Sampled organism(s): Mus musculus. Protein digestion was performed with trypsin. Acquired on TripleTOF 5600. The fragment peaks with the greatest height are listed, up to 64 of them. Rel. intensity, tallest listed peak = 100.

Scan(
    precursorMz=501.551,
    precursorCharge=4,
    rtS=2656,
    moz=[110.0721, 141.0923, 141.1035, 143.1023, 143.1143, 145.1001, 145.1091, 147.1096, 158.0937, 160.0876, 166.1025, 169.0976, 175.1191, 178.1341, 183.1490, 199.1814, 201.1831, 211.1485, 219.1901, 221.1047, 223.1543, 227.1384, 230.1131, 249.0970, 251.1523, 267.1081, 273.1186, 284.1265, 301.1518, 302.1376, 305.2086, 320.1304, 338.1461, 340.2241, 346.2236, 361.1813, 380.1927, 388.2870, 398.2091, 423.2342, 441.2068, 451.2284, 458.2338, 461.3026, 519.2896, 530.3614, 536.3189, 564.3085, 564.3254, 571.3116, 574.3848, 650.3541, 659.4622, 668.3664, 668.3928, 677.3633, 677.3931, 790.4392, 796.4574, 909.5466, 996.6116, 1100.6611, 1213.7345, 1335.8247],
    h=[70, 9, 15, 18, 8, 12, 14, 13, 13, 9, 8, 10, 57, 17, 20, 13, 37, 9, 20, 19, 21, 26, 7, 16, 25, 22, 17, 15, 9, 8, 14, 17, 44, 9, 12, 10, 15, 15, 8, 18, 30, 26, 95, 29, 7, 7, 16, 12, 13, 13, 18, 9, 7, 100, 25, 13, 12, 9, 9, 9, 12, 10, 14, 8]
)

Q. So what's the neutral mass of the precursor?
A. 2002.175 Da, which is the difference m/z − 1.00728 multiplied by 4.

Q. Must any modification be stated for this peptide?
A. Yes, it carries acetylation on the N-terminus and an iTRAQ 8-plex tag on K9.

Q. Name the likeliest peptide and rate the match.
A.
1. (ac)-ALLAEHLLK(itraq8)PLPADR, firm, 99%

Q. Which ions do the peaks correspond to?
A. 110.0721 (Imm-H) | 158.0937 (y1-NH3) | 169.0976 (internal PA) | 175.1191 (y1) | 221.1047 (y4-NH3^2) | 227.1384 (b2) | 249.0970 (internal EH-H2O) | 267.1081 (internal EH) | 273.1186 (y2-NH3) | 305.2086 (intact tag) | 338.1461 (internal AEH) | 340.2241 (b3) | 361.1813 (y3) | 380.1927 (internal EHL) | 441.2068 (y4-NH3) | 451.2284 (internal LAEH) | 458.2338 (y4) | 530.3614 (internal K(itraq8)P) | 571.3116 (y5) | 650.3541 (y6-H2O) | 668.3664 (y6) | 677.3633 (b6) | 790.4392 (b7) | 1100.6611 (y7) | 1213.7345 (y8) | 1335.8247 (b9)

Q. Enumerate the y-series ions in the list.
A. y1, y3, y4, y5, y6, y7 and y8.